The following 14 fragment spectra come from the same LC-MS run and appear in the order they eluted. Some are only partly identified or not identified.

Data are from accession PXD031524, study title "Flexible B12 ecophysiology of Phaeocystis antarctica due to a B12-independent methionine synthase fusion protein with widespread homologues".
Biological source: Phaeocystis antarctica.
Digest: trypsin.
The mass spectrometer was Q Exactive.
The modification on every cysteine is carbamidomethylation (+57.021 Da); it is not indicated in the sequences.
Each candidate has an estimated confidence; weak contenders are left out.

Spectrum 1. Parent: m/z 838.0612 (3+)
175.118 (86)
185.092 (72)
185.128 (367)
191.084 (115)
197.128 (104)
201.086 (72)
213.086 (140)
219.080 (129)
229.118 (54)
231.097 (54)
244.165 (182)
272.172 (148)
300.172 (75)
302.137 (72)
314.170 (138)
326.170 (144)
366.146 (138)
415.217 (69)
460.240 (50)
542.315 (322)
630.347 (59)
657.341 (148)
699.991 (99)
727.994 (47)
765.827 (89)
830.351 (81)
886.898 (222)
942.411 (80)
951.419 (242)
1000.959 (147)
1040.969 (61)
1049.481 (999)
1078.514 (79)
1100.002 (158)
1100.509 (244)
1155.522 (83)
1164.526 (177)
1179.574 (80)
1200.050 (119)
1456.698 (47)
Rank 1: LAETPVELEEEEEEVD[Methyl]DNRPR - outside chance; or LAETPVELEE[Methyl]EEEEVDDNRPR - outside chance; or LAETPVELEEE[Methyl]EEEVDDNRPR - outside chance; or LAETPVELEEEE[Methyl]EEVDDNRPR - outside chance
The fragments leave the site open.
Labelled peaks (top candidate):
175.118 (86) "y1"
185.092 (72) "?"
185.128 (367) "b2"
191.084 (115) "?"
197.128 (104) "internal PV"
201.086 (72) "internal AE"
213.086 (140) "internal ET-H2O"
219.080 (129) "?"
229.118 (54) "internal VE"
231.097 (54) "internal ET"
244.165 (182) "?"
272.172 (148) "y2"
300.172 (75) "?"
302.137 (72) "?"
314.170 (138) "b3"
326.170 (144) "internal PVE"
366.146 (138) "?"
415.217 (69) "b4"
460.240 (50) "?"
542.315 (322) "y4"
630.347 (59) "?"
657.341 (148) "y5"
699.991 (99) "?"
727.994 (47) "?"
765.827 (89) "y12^2+"
830.351 (81) "y13^2+"
886.898 (222) "y14^2+"
942.411 (80) "y15-H2O^2+"
951.419 (242) "y15^2+"
1000.959 (147) "y16^2+"
1040.969 (61) "y17-NH3^2+"
1049.481 (999) "y17^2+"
1078.514 (79) "?"
1100.002 (158) "y18^2+"
1100.509 (244) "y18^2+ isotope"
1155.522 (83) "y19-H2O^2+"
1164.526 (177) "y19^2+"
1179.574 (80) "?"
1200.050 (119) "y20^2+"
1456.698 (47) "?"

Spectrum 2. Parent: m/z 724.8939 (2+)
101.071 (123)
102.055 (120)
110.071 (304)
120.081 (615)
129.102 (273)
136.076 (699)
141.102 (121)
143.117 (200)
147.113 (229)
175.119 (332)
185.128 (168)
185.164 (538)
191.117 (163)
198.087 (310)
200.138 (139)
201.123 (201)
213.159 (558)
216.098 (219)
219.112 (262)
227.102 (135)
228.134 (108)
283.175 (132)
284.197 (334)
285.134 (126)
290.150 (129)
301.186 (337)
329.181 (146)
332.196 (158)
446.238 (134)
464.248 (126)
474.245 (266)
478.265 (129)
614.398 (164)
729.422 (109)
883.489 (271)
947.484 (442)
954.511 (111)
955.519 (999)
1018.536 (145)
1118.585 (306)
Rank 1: GTGLYPEDAILAAR picked at isotope +2 - favoured
Labelled peaks:
101.071 (123) "?"
102.055 (120) "imm(E)"
110.071 (304) "?"
120.081 (615) "?"
129.102 (273) "?"
136.076 (699) "imm(Y)"
141.102 (121) "?"
143.117 (200) "?"
147.113 (229) "?"
175.119 (332) "y1"
185.128 (168) "?"
185.164 (538) "?"
191.117 (163) "?"
198.087 (310) "b3-H2O"
200.138 (139) "?"
201.123 (201) "?"
213.159 (558) "?"
216.098 (219) "b3"
219.112 (262) "?"
227.102 (135) "?"
228.134 (108) "?"
283.175 (132) "?"
284.197 (334) "?"
285.134 (126) "?"
290.150 (129) "?"
301.186 (337) "a4"
329.181 (146) "b4"
332.196 (158) "?"
446.238 (134) "?"
464.248 (126) "?"
474.245 (266) "?"
478.265 (129) "y9^2+"
614.398 (164) "y6"
729.422 (109) "y7"
883.489 (271) "?"
947.484 (442) "?"
954.511 (111) "?"
955.519 (999) "y9"
1018.536 (145) "?"
1118.585 (306) "y10"

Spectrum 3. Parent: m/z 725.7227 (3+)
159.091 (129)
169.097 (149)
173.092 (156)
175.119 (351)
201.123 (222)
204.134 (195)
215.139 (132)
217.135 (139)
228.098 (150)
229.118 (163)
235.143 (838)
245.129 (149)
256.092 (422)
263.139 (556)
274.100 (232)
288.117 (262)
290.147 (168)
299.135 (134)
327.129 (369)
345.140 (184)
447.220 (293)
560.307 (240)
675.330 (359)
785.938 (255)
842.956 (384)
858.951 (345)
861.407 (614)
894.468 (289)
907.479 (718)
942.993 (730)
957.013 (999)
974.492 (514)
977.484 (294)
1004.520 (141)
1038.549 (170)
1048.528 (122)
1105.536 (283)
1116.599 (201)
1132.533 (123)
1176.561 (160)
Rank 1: AAFPATTILRPAPIYGDEDR picked at isotope +1 - favoured
Labelled peaks:
159.091 (129) "?"
169.097 (149) "?"
173.092 (156) "?"
175.119 (351) "y1"
201.123 (222) "?"
204.134 (195) "?"
215.139 (132) "?"
217.135 (139) "?"
228.098 (150) "?"
229.118 (163) "?"
235.143 (838) "?"
245.129 (149) "?"
256.092 (422) "?"
263.139 (556) "?"
274.100 (232) "?"
288.117 (262) "?"
290.147 (168) "b3"
299.135 (134) "?"
327.129 (369) "?"
345.140 (184) "?"
447.220 (293) "?"
560.307 (240) "?"
675.330 (359) "?"
785.938 (255) "?"
842.956 (384) "?"
858.951 (345) "y15^2+"
861.407 (614) "?"
894.468 (289) "y16^2+"
907.479 (718) "?"
942.993 (730) "b18^2+"
957.013 (999) "?"
974.492 (514) "?"
977.484 (294) "?"
1004.520 (141) "?"
1038.549 (170) "?"
1048.528 (122) "?"
1105.536 (283) "?"
1116.599 (201) "?"
1132.533 (123) "y10"
1176.561 (160) "?"

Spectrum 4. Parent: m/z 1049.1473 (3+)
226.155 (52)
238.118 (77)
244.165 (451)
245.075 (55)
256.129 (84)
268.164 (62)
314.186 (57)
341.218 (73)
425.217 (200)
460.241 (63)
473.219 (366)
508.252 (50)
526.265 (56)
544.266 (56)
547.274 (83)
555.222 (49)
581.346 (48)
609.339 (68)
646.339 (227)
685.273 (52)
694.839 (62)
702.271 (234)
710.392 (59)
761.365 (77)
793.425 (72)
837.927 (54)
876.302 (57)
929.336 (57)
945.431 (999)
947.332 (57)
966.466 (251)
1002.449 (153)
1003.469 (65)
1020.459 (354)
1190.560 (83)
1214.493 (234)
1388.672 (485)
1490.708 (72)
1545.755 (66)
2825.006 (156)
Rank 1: LDDEEGGCAPLGPPFTTPTGIGW[Oxidation]DVSSEPK - uncertain
Labelled peaks:
226.155 (52) "y2-H2O"
238.118 (77) "internal PTG-H2O"
244.165 (451) "y2"
245.075 (55) "internal DE"
256.129 (84) "internal PTG"
268.164 (62) "internal PLG"
314.186 (57) "?"
341.218 (73) "?"
425.217 (200) "?"
460.241 (63) "y4"
473.219 (366) "y8-H2O^2+"
508.252 (50) "?"
526.265 (56) "?"
544.266 (56) "?"
547.274 (83) "y5"
555.222 (49) "?"
581.346 (48) "?"
609.339 (68) "internal PLGPPF"
646.339 (227) "y6"
685.273 (52) "?"
694.839 (62) "y13^2+"
702.271 (234) "?"
710.392 (59) "?"
761.365 (77) "y7"
793.425 (72) "?"
837.927 (54) "?"
876.302 (57) "b8"
929.336 (57) "b9-H2O"
945.431 (999) "y8-H2O"
947.332 (57) "b9"
966.466 (251) "y18^2+"
1002.449 (153) "y9-H2O"
1003.469 (65) "?"
1020.459 (354) "y9"
1190.560 (83) "y11"
1214.493 (234) "b12"
1388.672 (485) "y13"
1490.708 (72) "?"
1545.755 (66) "?"
2825.006 (156) "?"

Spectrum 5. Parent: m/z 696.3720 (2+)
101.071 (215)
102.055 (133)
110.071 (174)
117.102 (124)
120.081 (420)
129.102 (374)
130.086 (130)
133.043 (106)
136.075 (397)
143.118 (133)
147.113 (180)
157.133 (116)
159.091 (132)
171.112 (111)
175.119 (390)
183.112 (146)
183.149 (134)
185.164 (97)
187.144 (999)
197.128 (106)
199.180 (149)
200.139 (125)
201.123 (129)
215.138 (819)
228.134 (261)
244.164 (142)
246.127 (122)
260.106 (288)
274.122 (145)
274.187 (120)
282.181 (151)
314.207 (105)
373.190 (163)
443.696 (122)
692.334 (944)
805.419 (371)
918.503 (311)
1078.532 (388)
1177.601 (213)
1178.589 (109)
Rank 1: no confident match

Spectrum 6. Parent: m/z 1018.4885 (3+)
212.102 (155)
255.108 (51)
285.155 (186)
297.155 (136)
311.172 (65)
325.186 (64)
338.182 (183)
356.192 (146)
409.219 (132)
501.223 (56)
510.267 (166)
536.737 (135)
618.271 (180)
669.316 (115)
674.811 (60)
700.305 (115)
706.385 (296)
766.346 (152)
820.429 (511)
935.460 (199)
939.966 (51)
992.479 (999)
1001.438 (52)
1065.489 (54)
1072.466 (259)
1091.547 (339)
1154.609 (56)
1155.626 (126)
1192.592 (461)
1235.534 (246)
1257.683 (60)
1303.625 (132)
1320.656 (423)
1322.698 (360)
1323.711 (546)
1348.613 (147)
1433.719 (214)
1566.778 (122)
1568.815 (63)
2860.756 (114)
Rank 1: NGISPAQ[Deamidated]NM[Oxidation]AAYLGGSAIQTVGDNPVTAYR - favoured; or NGISPAQN[Deamidated]M[Oxidation]AAYLGGSAIQTVGDNPVTAYR - outside chance; or N[Deamidated]GISPAQNM[Oxidation]AAYLGGSAIQTVGDNPVTAYR - outside chance
The fragments leave the site open.
Labelled peaks (top candidate):
212.102 (155) "internal NP"
255.108 (51) "?"
285.155 (186) "b3"
297.155 (136) "?"
311.172 (65) "internal NPV"
325.186 (64) "?"
338.182 (183) "y2"
356.192 (146) "?"
409.219 (132) "y3"
501.223 (56) "?"
510.267 (166) "y4"
536.737 (135) "?"
618.271 (180) "?"
669.316 (115) "b7"
674.811 (60) "?"
700.305 (115) "?"
706.385 (296) "y6"
766.346 (152) "b8-NH3"
820.429 (511) "y7"
935.460 (199) "y8"
939.966 (51) "?"
992.479 (999) "y9"
1001.438 (52) "b10"
1065.489 (54) "?"
1072.466 (259) "b11"
1091.547 (339) "y10"
1154.609 (56) "?"
1155.626 (126) "?"
1192.592 (461) "y11"
1235.534 (246) "b12"
1257.683 (60) "?"
1303.625 (132) "y12-NH3"
1320.656 (423) "y12"
1322.698 (360) "?"
1323.711 (546) "?"
1348.613 (147) "b13"
1433.719 (214) "y13"
1566.778 (122) "?"
1568.815 (63) "?"
2860.756 (114) "?"

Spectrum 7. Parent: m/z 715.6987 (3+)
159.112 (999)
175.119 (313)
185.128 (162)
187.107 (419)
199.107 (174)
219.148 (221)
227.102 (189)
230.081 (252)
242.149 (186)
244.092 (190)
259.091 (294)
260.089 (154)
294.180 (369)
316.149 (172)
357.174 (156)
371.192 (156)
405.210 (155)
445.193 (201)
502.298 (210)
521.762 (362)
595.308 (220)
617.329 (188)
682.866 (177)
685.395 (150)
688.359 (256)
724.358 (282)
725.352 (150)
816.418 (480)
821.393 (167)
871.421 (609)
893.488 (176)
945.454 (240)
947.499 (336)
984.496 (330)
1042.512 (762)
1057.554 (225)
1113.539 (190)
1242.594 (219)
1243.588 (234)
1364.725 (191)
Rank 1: no peptide assigned

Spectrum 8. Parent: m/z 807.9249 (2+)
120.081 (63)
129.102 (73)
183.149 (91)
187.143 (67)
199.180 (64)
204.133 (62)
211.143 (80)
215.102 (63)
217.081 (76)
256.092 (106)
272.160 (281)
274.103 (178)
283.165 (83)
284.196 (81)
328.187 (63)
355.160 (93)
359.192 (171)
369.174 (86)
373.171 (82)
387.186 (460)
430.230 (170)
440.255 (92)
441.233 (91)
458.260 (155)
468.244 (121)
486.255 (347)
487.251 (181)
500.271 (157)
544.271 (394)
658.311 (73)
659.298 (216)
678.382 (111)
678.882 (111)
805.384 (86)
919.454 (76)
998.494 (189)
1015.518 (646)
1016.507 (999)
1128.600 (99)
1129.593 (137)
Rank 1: VDTGLIPLFN[Deamidated]GGPGEK - probable
Chemical formula: C73H115N17O24
Monoisotopic mass: 1613.8301 Da
Cleavages seen: 9 of 15
Labelled peaks:
120.081 (63) "imm(F)"
129.102 (73) "y1-H2O"
183.149 (91) "internal IP-CO"
187.143 (67) "?"
199.180 (64) "?"
204.133 (62) "?"
211.143 (80) "internal IP"
215.102 (63) "b2"
217.081 (76) "internal DT"
256.092 (106) "internal DTG-H2O"
272.160 (281) "internal TGL"
274.103 (178) "internal DTG"
283.165 (83) "?"
284.196 (81) "internal GLI"
328.187 (63) "?"
355.160 (93) "b4-H2O"
359.192 (171) "?"
369.174 (86) "?"
373.171 (82) "b4"
387.186 (460) "internal DTGL"
430.230 (170) "y4"
440.255 (92) "?"
441.233 (91) "?"
458.260 (155) "a5"
468.244 (121) "b5-H2O"
486.255 (347) "b5"
487.251 (181) "y5"
500.271 (157) "?"
544.271 (394) "y6"
658.311 (73) "?"
659.298 (216) "y7"
678.382 (111) "b7-H2O"
678.882 (111) "?"
805.384 (86) "?"
919.454 (76) "y9"
998.494 (189) "y10-H2O"
1015.518 (646) "?"
1016.507 (999) "y10"
1128.600 (99) "b11"
1129.593 (137) "y11"

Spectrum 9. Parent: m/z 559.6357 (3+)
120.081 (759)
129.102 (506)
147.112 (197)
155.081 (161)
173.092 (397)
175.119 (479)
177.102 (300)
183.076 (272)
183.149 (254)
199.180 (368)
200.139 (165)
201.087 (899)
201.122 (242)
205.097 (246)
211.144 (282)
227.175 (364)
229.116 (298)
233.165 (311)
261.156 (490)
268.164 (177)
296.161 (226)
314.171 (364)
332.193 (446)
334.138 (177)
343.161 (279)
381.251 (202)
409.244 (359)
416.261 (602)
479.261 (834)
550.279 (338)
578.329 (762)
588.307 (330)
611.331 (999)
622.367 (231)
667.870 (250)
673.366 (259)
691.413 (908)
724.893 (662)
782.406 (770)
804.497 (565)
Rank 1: unassigned

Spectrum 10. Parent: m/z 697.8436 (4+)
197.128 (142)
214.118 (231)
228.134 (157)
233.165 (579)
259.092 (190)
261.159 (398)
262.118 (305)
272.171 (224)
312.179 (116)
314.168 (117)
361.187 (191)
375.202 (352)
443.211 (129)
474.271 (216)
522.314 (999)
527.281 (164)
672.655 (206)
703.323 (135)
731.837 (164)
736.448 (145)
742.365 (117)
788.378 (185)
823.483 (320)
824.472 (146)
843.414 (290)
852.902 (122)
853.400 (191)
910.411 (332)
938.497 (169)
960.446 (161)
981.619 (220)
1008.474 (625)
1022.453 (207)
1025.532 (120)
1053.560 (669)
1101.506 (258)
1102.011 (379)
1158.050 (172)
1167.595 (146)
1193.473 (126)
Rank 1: no reliable match

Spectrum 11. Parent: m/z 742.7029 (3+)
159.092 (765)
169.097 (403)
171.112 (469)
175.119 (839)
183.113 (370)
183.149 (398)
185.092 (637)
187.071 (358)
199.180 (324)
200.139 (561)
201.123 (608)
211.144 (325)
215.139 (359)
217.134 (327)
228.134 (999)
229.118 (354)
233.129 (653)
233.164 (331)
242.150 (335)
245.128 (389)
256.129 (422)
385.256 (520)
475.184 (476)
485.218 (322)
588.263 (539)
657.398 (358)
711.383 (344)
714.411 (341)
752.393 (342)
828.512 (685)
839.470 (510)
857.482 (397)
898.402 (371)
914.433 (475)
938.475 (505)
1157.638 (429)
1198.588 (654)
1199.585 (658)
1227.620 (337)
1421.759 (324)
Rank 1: IPDFDPTQLPYWNLYSQK picked at isotope +1 - probable
Chemical formula: C106H149N23O30
Monoisotopic mass: 2224.0841 Da
Cleavages seen: 6 of 17
Labelled peaks:
159.092 (765) "imm(W)"
169.097 (403) "?"
171.112 (469) "?"
175.119 (839) "?"
183.113 (370) "?"
183.149 (398) "a2"
185.092 (637) "?"
187.071 (358) "?"
199.180 (324) "?"
200.139 (561) "?"
201.123 (608) "?"
211.144 (325) "b2"
215.139 (359) "?"
217.134 (327) "?"
228.134 (999) "?"
229.118 (354) "?"
233.129 (653) "?"
233.164 (331) "?"
242.150 (335) "?"
245.128 (389) "?"
256.129 (422) "?"
385.256 (520) "?"
475.184 (476) "internal PDFD"
485.218 (322) "?"
588.263 (539) "b5"
657.398 (358) "?"
711.383 (344) "?"
714.411 (341) "?"
752.393 (342) "y6"
828.512 (685) "?"
839.470 (510) "?"
857.482 (397) "?"
898.402 (371) "?"
914.433 (475) "b8"
938.475 (505) "y7"
1157.638 (429) "?"
1198.588 (654) "y9"
1199.585 (658) "y9 isotope"
1227.620 (337) "?"
1421.759 (324) "?"

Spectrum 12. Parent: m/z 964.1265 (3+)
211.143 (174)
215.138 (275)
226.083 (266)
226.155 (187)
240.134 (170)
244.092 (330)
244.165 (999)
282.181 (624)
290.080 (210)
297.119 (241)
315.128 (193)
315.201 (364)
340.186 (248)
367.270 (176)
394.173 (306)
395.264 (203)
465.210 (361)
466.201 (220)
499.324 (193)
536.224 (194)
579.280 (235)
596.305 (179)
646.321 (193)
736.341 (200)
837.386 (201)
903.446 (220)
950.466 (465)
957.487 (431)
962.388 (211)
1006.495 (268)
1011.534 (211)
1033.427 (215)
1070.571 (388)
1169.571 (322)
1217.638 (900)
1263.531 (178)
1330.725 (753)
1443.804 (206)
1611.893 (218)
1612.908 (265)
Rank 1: TISPWHDIPLEAGDGMYNFVCEIPK picked at isotope +1 - probable
Chemical formula: C131H193N31O39S2
Monoisotopic mass: 2888.3513 Da
Cleavages seen: 7 of 24
Labelled peaks:
211.143 (174) "?"
215.138 (275) "b2"
226.083 (266) "?"
226.155 (187) "y2-H2O"
240.134 (170) "?"
244.092 (330) "internal AGD"
244.165 (999) "y2"
282.181 (624) "?"
290.080 (210) "?"
297.119 (241) "?"
315.128 (193) "?"
315.201 (364) "?"
340.186 (248) "internal PLE"
367.270 (176) "?"
394.173 (306) "?"
395.264 (203) "?"
465.210 (361) "?"
466.201 (220) "?"
499.324 (193) "?"
536.224 (194) "internal PWHD"
579.280 (235) "?"
596.305 (179) "?"
646.321 (193) "y5"
736.341 (200) "?"
837.386 (201) "b7"
903.446 (220) "?"
950.466 (465) "b8"
957.487 (431) "?"
962.388 (211) "?"
1006.495 (268) "y8"
1011.534 (211) "?"
1033.427 (215) "?"
1070.571 (388) "?"
1169.571 (322) "y9"
1217.638 (900) "?"
1263.531 (178) "?"
1330.725 (753) "?"
1443.804 (206) "?"
1611.893 (218) "?"
1612.908 (265) "?"

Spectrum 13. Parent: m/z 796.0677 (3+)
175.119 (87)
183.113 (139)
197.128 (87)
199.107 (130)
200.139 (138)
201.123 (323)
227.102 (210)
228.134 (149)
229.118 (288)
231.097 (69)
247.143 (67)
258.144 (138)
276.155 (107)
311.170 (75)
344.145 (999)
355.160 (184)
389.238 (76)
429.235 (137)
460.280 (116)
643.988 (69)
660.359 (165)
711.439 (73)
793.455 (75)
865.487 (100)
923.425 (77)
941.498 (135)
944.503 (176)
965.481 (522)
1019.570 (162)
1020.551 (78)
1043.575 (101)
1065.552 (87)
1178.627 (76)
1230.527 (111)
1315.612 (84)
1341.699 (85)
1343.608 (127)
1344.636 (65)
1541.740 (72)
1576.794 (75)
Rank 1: LDDIPEQSFYLVGNLAEAIEK plus a sodium ion in place of a proton (+21.982 Da), site not determined - probable
Labelled peaks:
175.119 (87) "?"
183.113 (139) "?"
197.128 (87) "?"
199.107 (130) "?"
200.139 (138) "internal NL-CO"
201.123 (323) "a2"
227.102 (210) "?"
228.134 (149) "internal NL"
229.118 (288) "b2"
231.097 (69) "?"
247.143 (67) "?"
258.144 (138) "y2-H2O"
276.155 (107) "y2"
311.170 (75) "?"
344.145 (999) "b3"
355.160 (184) "?"
389.238 (76) "y3"
429.235 (137) "?"
460.280 (116) "y4"
643.988 (69) "?"
660.359 (165) "y6"
711.439 (73) "?"
793.455 (75) "?"
865.487 (100) "?"
923.425 (77) "?"
941.498 (135) "?"
944.503 (176) "y9"
965.481 (522) "y17^2+"
1019.570 (162) "?"
1020.551 (78) "?"
1043.575 (101) "y10"
1065.552 (87) "?"
1178.627 (76) "?"
1230.527 (111) "b10"
1315.612 (84) "a11"
1341.699 (85) "?"
1343.608 (127) "b11"
1344.636 (65) "?"
1541.740 (72) "?"
1576.794 (75) "?"

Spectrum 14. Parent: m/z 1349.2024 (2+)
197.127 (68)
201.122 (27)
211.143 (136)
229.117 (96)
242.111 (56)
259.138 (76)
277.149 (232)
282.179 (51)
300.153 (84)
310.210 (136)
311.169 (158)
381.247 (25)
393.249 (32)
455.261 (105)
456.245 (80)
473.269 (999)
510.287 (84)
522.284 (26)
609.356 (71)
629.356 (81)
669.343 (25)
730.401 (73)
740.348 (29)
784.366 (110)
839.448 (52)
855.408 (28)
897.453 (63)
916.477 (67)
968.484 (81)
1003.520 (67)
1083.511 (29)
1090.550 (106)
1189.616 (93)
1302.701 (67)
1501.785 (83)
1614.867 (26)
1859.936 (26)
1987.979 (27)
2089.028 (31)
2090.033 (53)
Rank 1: VEAPIVTEEDIAQIVSSWTGVP[Oxidation]VNK - uncertain
Labelled peaks:
197.127 (68) "?"
201.122 (27) "a2"
211.143 (136) "internal PI"
229.117 (96) "b2"
242.111 (56) "?"
259.138 (76) "?"
277.149 (232) "?"
282.179 (51) "internal API"
300.153 (84) "b3"
310.210 (136) "internal PIV"
311.169 (158) "?"
381.247 (25) "internal APIV"
393.249 (32) "?"
455.261 (105) "y4-H2O"
456.245 (80) "y4-NH3"
473.269 (999) "y4"
510.287 (84) "b5"
522.284 (26) "?"
609.356 (71) "b6"
629.356 (81) "y6"
669.343 (25) "internal PIVTEE"
730.401 (73) "y7"
740.348 (29) "?"
784.366 (110) "?"
839.448 (52) "b8"
855.408 (28) "?"
897.453 (63) "?"
916.477 (67) "y8"
968.484 (81) "b9"
1003.520 (67) "y9"
1083.511 (29) "b10"
1090.550 (106) "y10"
1189.616 (93) "y11"
1302.701 (67) "y12"
1501.785 (83) "y14"
1614.867 (26) "y15"
1859.936 (26) "?"
1987.979 (27) "y18"
2089.028 (31) "y19"
2090.033 (53) "y19 isotope"